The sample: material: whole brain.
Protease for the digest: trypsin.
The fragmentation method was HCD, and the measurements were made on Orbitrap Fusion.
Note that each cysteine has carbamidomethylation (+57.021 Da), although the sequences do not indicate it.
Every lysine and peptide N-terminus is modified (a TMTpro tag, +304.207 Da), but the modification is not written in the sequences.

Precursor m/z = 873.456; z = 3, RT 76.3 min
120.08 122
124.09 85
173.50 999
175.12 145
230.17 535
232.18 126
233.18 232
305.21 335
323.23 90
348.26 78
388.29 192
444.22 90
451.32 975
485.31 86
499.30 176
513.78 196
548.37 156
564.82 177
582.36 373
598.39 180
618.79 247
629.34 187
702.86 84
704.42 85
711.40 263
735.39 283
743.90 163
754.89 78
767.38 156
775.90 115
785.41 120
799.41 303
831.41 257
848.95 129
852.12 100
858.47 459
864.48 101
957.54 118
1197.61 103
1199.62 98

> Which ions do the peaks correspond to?
| m/z | ion |
|---|---|
| 451.32 | y1 +K |
| 582.36 | y2 +M |
| 711.40 | y3 +E |
| 858.47 | y4 +F |
| 957.54 | y5 +V |
| 499.30 | b3^2 +KME |
| 564.82 | b4^2 +M |
| 629.34 | b5^2 +E |
| 702.86 | b6^2 +M(+15.99) |
| 767.38 | b7^2 +E |
| 831.41 | b8^2 +Q |
| 1197.61 | y7-17 |
| 852.12 | precursor-64^3 |
| 120.08 | imm. F |
| 305.21 | intact tag |

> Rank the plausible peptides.
KMEMEM(+15.99)EQVFEMK
Estimated confidence: very high, 99%
Also possible: -